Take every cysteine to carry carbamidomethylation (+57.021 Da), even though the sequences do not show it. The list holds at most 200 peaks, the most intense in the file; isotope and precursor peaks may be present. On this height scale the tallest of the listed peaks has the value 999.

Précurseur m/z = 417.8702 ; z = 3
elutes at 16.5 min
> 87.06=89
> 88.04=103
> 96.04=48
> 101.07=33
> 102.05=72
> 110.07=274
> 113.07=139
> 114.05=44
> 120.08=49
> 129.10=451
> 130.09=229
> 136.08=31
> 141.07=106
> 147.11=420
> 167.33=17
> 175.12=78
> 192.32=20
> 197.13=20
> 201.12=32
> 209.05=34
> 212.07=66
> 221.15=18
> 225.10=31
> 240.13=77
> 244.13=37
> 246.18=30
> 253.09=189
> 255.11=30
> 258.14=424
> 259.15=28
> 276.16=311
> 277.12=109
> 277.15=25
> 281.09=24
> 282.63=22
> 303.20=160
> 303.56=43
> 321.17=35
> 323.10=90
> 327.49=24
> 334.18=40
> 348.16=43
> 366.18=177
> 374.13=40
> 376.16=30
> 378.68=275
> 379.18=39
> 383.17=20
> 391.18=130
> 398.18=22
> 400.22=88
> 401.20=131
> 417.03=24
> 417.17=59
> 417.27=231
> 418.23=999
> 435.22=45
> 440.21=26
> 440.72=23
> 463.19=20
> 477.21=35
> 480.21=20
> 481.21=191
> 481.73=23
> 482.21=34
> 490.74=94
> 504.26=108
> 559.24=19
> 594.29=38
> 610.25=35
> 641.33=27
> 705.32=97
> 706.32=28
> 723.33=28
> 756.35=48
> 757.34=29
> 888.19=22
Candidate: [+26.0157]-NNQIDHIDEK
Confidence in the match: strong
Mods: an acetaldehyde adduct on the N-terminus | Mass error: -0.3 ppm | Explained intensity: 56% | Backbone bonds with an ion: 9 of 9 | Species: Homo sapiens | Observed mass: 1250.589 Da | Residues whose order the peaks leave open: none
Annotation: 147.11 = y1; 276.16 = y2; 391.18 = y3; 504.26 = y4; 641.33 = y5; 321.17 = y5^2; 756.35 = y6; 378.68 = y6^2; 435.22 = y7^2; 141.07 = b1; 255.11 = b2; 383.17 = b3; 129.10 = y1-H2O; 130.09 = y1-NH3; 258.14 = y2-H2O; 490.74 = y8-NH3^2; 480.21 = b8-NH3^2; 113.07 = a1; 225.10 = int DH-CO; 253.09 = int DH; 366.18 = int IDH; 481.21 = int DHID; 87.06 = imm N; 88.04 = imm D; 101.07 = imm Q; 102.05 = imm E; 110.07 = imm H; 259.15 = y2-H2O isotope; 379.18 = y6^2 isotope; 482.21 = int DHID isotope

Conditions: The sample originates from Homo sapiens. Experimental condition: material: aortic valve leaflet; extract: 4 M guanidine hydrochloride extract (core matrisome), deglycosylated. Enzymatic digestion was performed using trypsin. These are HCD spectra acquired on Q Exactive HF.